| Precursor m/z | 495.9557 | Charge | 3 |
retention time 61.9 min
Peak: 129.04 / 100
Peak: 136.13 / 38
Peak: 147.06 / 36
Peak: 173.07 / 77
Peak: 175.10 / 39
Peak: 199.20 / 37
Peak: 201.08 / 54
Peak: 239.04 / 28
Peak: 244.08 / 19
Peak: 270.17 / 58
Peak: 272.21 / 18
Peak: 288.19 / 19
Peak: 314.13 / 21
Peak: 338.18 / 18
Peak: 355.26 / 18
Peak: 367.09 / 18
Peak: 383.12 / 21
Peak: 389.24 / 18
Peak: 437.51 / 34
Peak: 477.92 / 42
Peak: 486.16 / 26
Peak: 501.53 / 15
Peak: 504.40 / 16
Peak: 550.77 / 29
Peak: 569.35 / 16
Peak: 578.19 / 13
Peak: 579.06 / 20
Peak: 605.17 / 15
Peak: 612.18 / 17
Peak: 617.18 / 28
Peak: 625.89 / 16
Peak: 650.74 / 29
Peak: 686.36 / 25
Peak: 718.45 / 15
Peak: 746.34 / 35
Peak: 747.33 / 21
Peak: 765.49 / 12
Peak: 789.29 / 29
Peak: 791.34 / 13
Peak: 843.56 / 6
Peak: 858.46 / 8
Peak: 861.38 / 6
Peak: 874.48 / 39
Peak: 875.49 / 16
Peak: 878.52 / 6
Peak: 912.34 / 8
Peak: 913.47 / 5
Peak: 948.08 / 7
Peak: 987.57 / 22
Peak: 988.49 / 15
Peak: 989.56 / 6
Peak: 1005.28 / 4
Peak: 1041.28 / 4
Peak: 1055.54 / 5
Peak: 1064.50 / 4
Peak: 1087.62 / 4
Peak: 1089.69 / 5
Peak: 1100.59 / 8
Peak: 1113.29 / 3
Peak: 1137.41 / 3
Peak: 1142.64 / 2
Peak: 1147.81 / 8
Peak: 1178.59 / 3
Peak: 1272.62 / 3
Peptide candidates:
* NASILLKELDLEK [99%]
Modifications: none
Molecular formula: C66H116N16O22
Calculated mass: 1484.8450 Da
Error: +0.2 ppm
Share of listed intensity explained: 35%
Bond coverage: 9 of 12
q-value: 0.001
Measured neutral mass: 1484.845 Da
Explained peaks:
| m/z | ion |
|---|---|
| 129.04 | y1-H2O |
| 874.48 | y7 |
| 147.06 | y1 |
| 746.34 | y6 |
| 437.51 | y7^2+ |
| 650.74 | y11^2+ |
| 550.77 | y9^2+ |
| 617.18 | y5 |
| 686.36 | y12^2+ |
| 987.57 | y8 |
| 747.33 | y6 13C |
| 389.24 | y3 |
| 875.49 | y7 13C |
| 988.49 | y8 13C |
| 1100.59 | y9 |

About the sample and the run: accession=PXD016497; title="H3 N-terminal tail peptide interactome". Sample species: Xenopus laevis. Digestion protease: trypsin. Recorded with HCD fragmentation (instrument: Orbitrap Fusion). Low-resolution MS/MS; allow 0.5 m/z on fragment masses.